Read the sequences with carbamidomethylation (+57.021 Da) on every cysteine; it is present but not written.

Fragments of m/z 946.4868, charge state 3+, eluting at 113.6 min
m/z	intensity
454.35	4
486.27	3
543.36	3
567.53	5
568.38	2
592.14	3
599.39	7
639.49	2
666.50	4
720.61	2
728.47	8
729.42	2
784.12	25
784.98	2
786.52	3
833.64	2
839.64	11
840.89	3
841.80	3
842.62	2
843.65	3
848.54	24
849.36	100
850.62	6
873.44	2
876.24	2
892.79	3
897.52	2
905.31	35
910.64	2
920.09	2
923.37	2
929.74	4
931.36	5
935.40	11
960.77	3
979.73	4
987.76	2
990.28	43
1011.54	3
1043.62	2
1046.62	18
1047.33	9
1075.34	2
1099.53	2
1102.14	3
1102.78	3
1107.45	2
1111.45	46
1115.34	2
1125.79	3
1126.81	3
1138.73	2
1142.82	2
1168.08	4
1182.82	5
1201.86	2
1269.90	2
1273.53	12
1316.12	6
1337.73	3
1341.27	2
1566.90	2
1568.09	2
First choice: EYPNIEIVAIEPEASPVLSGGEPGPHK(+8.01)
ID confidence: very high, 99%
PTMs: a heavy SILAC label on K27; Molecular formula: C121[13C]6H197N29[15N]2O42; Calculated mass: 2836.4374 Da; Precursor mass error: +0.4 ppm; Explained intensity: 70%; Bond coverage: 11 of 26; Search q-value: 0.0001; Protein: Cysteine synthase (cysK, P63870); Protein positions: 195-221; Taxon: Staphylococcus aureus; Precursor neutral mass: 2836.439 Da; Residues the ladder does not order: E1-Y2, P3-I5, V8-A9, P12-S15, P16-L18, G20-E22, P23-K27
Fragment matches: 486.27 (b4-H2O), 543.36 (y5), 728.47 (b6-H2O), 784.12 (y16²⁺), 786.52 (y8), 839.64 (y17-H2O²⁺), 848.54 (y17²⁺), 849.36 (y25³⁺), 873.44 (y9), 905.31 (y18²⁺), 990.28 (y20²⁺), 1011.54 (b9-H2O), 1046.62 (y21²⁺), 1111.45 (y22²⁺), 1182.82 (y12), 1273.53 (y25²⁺ or b25²⁺), 1566.90 (y16), 1568.09 (y16 iso1)

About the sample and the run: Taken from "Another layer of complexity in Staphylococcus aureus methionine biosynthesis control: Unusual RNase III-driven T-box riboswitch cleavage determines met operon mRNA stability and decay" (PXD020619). Sample origin: Staphylococcus aureus subsp. aureus str. Newman. Enzymatic digestion was performed using trypsin. Fragmented by CID. The fragment scans are low resolution (about ±0.5 m/z).